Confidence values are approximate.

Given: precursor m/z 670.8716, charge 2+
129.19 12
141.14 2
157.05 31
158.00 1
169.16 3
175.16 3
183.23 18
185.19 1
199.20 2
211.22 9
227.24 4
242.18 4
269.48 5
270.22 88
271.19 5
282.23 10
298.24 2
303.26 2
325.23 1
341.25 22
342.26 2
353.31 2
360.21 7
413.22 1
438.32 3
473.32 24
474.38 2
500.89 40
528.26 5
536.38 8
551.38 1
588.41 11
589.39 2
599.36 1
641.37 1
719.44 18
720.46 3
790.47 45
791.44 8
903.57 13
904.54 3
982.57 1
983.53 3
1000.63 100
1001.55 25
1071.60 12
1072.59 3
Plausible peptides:
1. (+43.01)-LIAPIAMDIGQR 90%
Modifications: carbamylation on the N-terminus
Chemical formula: C58H101N17O17S
Theoretical neutral mass: 1339.7282 Da
Precursor mass error: +0.3 ppm
Share of listed intensity explained: 86%
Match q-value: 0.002
Source protein: Elongation factor Tu (tuf, A0A147J9N6)
Neutral mass: 1339.729 Da
Residues whose order the peaks leave open: none
Matched peaks: 175.16 y1, 303.26 y2, 360.21 y3, 473.32 y4, 588.41 y5, 719.44 y6, 790.47 y7, 903.57 y8, 1000.63 y9, 500.89 y9^2, 1071.60 y10, 536.38 y10^2, 157.05 b1, 270.22 b2, 341.25 b3, 438.32 b4, 551.38 b5, 982.57 y9-H2O, 983.53 y9-NH3, 129.19 a1, 242.18 a2, 474.38 y4 13C, 589.39 y5 13C, 720.46 y6 13C, 791.44 y7 13C, 904.54 y8 13C, 1001.55 y9 13C, 1072.59 y10 13C

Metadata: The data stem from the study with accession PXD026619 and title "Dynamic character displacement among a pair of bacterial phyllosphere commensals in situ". The study's record names Rhizobium sp. Leaf68 and Sphingomonas sp. Leaf257. Digestion: trypsin. Spectra from Orbitrap Fusion, fragmentation method HCD. Low-resolution MS/MS; allow 0.5 m/z on fragment masses.